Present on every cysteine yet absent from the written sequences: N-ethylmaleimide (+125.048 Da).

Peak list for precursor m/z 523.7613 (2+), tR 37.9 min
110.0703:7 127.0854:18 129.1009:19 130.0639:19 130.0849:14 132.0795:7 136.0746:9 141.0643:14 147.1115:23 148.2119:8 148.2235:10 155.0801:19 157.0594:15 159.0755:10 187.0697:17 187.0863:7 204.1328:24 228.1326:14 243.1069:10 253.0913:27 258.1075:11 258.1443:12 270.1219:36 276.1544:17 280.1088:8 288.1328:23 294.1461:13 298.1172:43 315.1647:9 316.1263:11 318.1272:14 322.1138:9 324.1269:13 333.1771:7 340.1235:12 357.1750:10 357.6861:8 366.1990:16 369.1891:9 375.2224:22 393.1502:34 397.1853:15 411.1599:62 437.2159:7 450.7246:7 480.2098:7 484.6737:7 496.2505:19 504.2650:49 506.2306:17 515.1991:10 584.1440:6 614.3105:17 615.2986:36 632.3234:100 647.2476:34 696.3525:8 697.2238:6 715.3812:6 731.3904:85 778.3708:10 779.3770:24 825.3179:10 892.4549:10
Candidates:
  EWVQEVEK, probability 99%
Precursor error: +0.0 ppm
Explained intensity: 47%
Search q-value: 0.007
Precursor neutral mass: 1045.508 Da
Order taken from the database: E1-W2
Assignments:
y1-H2O+ 129.1009
y1-NH3+ 130.0849
y1+ 147.1115
int VQ 228.1326
int QE 258.1075
y2-H2O+ 258.1443
y2+ 276.1544
a2+ 288.1328
b2-H2O+ 298.1172
b2+ 316.1263
int VQE 357.1750
y6-NH3++ 357.6861
y6++ 366.1990
y3+ 375.2224
b3-H2O+ 397.1853
y7-NH3++ 450.7246
y4+ 504.2650
y5-H2O+ 614.3105
y5-NH3+ 615.2986
y5+ 632.3234
y6+ 731.3904

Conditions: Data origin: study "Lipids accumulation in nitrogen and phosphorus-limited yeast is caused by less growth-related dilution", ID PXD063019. The study's record names Yarrowia lipolytica and Rhodotorula toruloides. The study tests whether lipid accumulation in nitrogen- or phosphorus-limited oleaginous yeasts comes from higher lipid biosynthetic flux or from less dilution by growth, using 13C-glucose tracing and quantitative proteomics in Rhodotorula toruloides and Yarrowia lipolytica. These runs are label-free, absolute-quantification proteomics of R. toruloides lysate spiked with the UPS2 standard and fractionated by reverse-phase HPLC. Sample details: strain: IFO0880; material: cells; method: label-free data-dependent acquisition, Orbitrap Fusion Lumos. Digested with trypsin. Fragmentation method: HCD.